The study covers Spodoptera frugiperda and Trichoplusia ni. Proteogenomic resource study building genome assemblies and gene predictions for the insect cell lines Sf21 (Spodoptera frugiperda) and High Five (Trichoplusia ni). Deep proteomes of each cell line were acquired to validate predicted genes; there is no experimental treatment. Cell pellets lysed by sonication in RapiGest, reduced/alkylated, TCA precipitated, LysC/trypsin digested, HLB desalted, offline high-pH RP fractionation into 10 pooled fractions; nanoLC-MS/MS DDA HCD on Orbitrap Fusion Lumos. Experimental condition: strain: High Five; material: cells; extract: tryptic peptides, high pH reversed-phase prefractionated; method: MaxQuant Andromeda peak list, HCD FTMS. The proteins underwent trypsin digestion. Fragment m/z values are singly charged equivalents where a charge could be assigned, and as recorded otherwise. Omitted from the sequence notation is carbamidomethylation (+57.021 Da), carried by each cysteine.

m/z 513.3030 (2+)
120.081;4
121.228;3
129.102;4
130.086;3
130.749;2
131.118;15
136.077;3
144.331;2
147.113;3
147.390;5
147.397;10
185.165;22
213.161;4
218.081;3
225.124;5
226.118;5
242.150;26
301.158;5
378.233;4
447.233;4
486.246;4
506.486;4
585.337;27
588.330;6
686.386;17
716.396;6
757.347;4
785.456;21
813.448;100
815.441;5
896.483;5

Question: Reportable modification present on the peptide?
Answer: Modifications to report: none.

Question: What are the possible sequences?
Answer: VLPQELQAK, 98%

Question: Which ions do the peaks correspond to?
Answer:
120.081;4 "?"
121.228;3 "?"
129.102;4 "y1-H2O"
130.086;3 "y1-NH3"
130.749;2 "?"
131.118;15 "?"
136.077;3 "?"
144.331;2 "?"
147.113;3 "y1"
147.390;5 "?"
147.397;10 "?"
185.165;22 "a2"
213.161;4 "b2"
218.081;3 "?"
225.124;5 "?"
226.118;5 "int(PQ)"
242.150;26 "int(LQ)"
301.158;5 "?"
378.233;4 "?"
447.233;4 "?"
486.246;4 "?"
506.486;4 "?"
585.337;27 "?"
588.330;6 "y5"
686.386;17 "?"
716.396;6 "y6"
757.347;4 "?"
785.456;21 "?"
813.448;100 "y7"
815.441;5 "?"
896.483;5 "?"

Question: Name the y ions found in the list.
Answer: y1, y5, y6 and y7.

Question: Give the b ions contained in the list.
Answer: b2.

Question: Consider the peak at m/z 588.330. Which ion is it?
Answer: The peak at m/z 588.330 is y5: the last 5 residues (ELQAK), charge 1+.

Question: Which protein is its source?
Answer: Steroidogenic acute regulatory protein-like isoform X1 (LOC118279646, A0A9R0E3J6, Spodoptera frugiperda), residues 181 to 189 (other genes whose proteins hold it: 3).